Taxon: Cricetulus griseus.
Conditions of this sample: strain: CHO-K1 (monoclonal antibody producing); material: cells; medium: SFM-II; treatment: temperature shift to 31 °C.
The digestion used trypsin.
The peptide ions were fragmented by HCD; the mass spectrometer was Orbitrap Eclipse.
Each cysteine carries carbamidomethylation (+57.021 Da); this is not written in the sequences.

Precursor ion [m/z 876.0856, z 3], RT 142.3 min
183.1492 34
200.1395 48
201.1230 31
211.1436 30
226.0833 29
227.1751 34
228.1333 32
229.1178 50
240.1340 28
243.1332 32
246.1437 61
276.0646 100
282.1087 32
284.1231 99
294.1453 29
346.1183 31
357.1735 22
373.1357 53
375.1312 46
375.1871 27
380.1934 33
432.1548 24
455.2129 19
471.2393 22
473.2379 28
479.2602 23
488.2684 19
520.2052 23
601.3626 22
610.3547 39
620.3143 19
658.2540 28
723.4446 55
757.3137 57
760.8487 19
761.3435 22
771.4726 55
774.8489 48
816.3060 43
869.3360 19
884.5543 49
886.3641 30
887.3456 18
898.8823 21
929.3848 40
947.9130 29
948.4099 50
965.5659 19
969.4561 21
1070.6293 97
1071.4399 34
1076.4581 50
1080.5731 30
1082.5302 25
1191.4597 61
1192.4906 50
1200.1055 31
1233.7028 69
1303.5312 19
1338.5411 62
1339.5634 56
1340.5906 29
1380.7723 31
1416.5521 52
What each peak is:
246.1437 → y2 +NL
375.1871 → y3 +E
488.2684 → y4 +L
601.3626 → y5 +L
276.0646 → b2 +DC
375.1312 → b3 +V
432.1548 → b4 +G
658.2540 → b6 +PE
757.3137 → b7 +V
886.3641 → b8 +E
1071.4399 → b10 +NA
1416.5521 → b13 +CAN
228.1333 → y2-H2O
229.1178 → y2-NH3
357.1735 → y3-H2O
471.2393 → y4-NH3
240.1340 → PAA internal
284.1231 → GPE internal
346.1183 → NAC internal
455.2129 → PEVE internal
Best candidate: DCVGPEVENACANPAAGTVILLENL (99%)
Formula: C110H180N30O40S2
Theoretical neutral mass: 2625.2415 Da
Explained intensity: 33%
Residues the ladder does not order: D1-C2, P5-E6, N9-A10, C11-N13, P14-I20, N24-L25